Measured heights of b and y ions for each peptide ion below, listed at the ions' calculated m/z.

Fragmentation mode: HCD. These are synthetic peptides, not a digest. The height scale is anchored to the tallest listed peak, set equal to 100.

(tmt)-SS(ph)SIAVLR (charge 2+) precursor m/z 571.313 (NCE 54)
175.119 100 y1
288.203 13 y2
317.202 17 b1
387.271 5 y3
458.309 7 y4
484.201 1 b2
571.233 2 b3
571.393 3 y5
658.425 3 y6
684.317 2 b4
755.354 1 b5

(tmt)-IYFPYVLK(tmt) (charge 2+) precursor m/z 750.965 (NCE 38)
343.254 100 b1
376.276 60 y1
424.776 3 y5^2+
489.360 47 y2
506.318 91 b2
588.428 22 y3
653.386 50 b3
848.544 67 y5
913.502 10 b5
995.613 15 y6
1012.570 8 b6
1125.655 4 b7
1158.676 13 y7

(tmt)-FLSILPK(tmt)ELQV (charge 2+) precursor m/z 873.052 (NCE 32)
246.145 2 y2
377.239 59 b1
490.323 47 b2
577.355 41 b3
629.420 14 b7^2+
690.439 49 b4
693.942 56 b8^2+
750.484 54 b9^2+
803.523 80 b5
814.513 87 b10^2+
845.529 6 y5
942.582 100 y6
1055.666 31 y7
1168.750 13 y8
1255.782 25 y9
1368.866 20 y10
1386.876 2 b8

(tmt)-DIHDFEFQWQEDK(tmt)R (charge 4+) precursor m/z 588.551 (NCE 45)
175.119 22 y1
266.692 27 y2^2+
298.174 29 b3^2+
324.206 3 y3^2+
345.197 100 b1
355.687 56 b4^2+
429.221 5 b5^2+
452.756 2 y5^2+
458.281 79 b2
493.743 6 b6^2+
532.377 14 y2
545.796 6 y6^2+
595.340 7 b3
609.825 3 y7^2+
647.404 2 y3
683.359 6 y8^2+
710.367 15 b4
747.881 2 y9^2+
776.446 2 y4
821.415 2 y10^2+
857.435 2 b5
878.928 2 y11^2+
904.505 2 y5
986.478 3 b6
1090.584 5 y6
1218.643 1 y7

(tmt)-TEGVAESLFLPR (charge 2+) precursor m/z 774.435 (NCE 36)
175.119 100 y1
272.172 85 y2
331.218 68 b1
385.256 17 y3
460.260 51 b2
517.282 39 b3
532.324 12 y4
616.350 62 b4
645.408 8 y5
687.387 36 b5
732.440 49 y6
816.430 43 b6
861.483 7 y7
903.462 52 b7
932.520 14 y8
1016.546 29 b8
1088.610 15 y10
1163.615 17 b9
1373.751 8 b11

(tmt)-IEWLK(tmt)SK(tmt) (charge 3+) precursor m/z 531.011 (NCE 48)
343.254 54 b1
376.276 37 y1
410.786 9 y3^2+
463.308 64 y2
467.328 6 y4^2+
472.297 100 b2
560.368 11 y5^2+
564.863 3 b5^2+
624.889 11 y6^2+
658.376 38 b3
771.460 21 b4
820.566 6 y3
933.650 4 y4
1119.729 2 y5

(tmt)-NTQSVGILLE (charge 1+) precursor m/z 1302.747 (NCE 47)
148.060 1 y1
261.145 2 y2
344.213 100 b1
445.261 67 b2
573.319 80 b3
660.351 64 b4
759.420 14 b5
816.441 20 b6

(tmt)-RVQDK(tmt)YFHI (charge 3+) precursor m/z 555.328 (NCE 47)
132.102 10 y1
193.639 17 b1^2+
269.161 100 y2
307.203 7 b3^2+
364.716 70 b4^2+
386.271 30 b1
416.229 6 y3
485.340 19 b2
543.345 24 b5^2+
613.398 38 b3
624.877 18 b6^2+
698.411 9 b7^2+
728.425 100 b4

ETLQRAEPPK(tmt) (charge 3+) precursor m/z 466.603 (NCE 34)
231.098 3 b2
237.168 13 y2^2+
285.694 59 y3^2+
376.276 38 y1
463.785 10 y6^2+
473.328 100 y2
527.814 20 y7^2+
570.381 37 y3
584.356 32 y8^2+
628.341 3 b5
634.880 8 y9^2+
699.378 5 b6
828.421 18 b7